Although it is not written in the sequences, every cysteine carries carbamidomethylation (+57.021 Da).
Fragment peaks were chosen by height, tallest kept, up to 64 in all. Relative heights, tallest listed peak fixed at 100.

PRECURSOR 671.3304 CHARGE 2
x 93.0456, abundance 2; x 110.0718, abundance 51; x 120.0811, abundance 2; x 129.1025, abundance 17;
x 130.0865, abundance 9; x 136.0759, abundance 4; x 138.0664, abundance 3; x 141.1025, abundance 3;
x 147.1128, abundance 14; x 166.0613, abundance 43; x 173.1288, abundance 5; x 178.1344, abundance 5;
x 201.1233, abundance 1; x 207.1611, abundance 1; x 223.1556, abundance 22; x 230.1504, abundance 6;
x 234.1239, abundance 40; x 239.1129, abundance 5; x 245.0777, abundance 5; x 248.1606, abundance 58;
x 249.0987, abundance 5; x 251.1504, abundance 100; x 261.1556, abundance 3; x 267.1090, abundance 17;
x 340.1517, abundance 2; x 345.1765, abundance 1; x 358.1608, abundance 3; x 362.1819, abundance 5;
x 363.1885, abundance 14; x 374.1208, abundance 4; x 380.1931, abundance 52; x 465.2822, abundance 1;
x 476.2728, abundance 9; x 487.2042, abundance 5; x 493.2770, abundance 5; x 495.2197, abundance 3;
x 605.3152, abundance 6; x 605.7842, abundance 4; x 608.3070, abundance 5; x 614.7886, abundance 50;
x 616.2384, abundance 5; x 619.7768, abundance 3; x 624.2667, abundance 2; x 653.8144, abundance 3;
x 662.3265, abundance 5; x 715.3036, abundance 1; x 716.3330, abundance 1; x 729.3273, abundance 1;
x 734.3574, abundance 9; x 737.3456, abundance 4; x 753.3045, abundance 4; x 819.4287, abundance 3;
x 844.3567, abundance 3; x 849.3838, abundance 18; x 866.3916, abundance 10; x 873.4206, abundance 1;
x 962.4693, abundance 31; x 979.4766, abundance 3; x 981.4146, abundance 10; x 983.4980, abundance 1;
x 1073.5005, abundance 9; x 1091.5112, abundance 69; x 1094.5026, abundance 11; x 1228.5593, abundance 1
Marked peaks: 147.11 = y1 +K, 248.16 = y2 +T, 363.19 = y3 +D, 476.27 = y4 +L, 605.32 = y5 +E, 734.36 = y6 +E, 849.38 = y7 +D, 962.47 = y8 +I, 1091.51 = y9 +E, 1228.56 = y10 +H, 614.79 = y10(2+), 251.15 = b2 +IH, 380.19 = b3 +E, 493.28 = b4 +I, 608.31 = b5 +D, 737.35 = b6 +E, 866.39 = b7 +E, 979.48 = b8 +L, 1094.50 = b9 +D, 129.10 = y1-H2O, 130.09 = y1-NH3, 230.15 = y2-H2O, 345.18 = y3-H2O, 1073.50 = y9-H2O, 605.78 = y10-H2O(2+), 362.18 = b3-H2O, 223.16 = a2, 465.28 = a4, 662.33 = p-H2O(2+), 239.11 = internal HE-CO, 245.08 = internal DE, 249.10 = internal HE-H2O, 267.11 = internal HE, 340.15 = internal EID-H2O, 358.16 = internal EID, 374.12 = internal DEE, 487.20 = internal EIDE, 495.22 = internal HEID, 110.07 = immonium H
Candidates:
1. IHEIDEELDTK (secure, 99%)
Mods: none; Theoretical neutral mass: 1340.6460 Da; Error: +0.2 ppm; Explained intensity: 81%; Bond coverage: 10 of 10; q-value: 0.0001; Order not shown by the fragments: none

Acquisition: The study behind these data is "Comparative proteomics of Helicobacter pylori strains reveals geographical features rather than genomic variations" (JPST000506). Experimental condition: organism: Helicobacter pylori. Digestion enzyme: trypsin.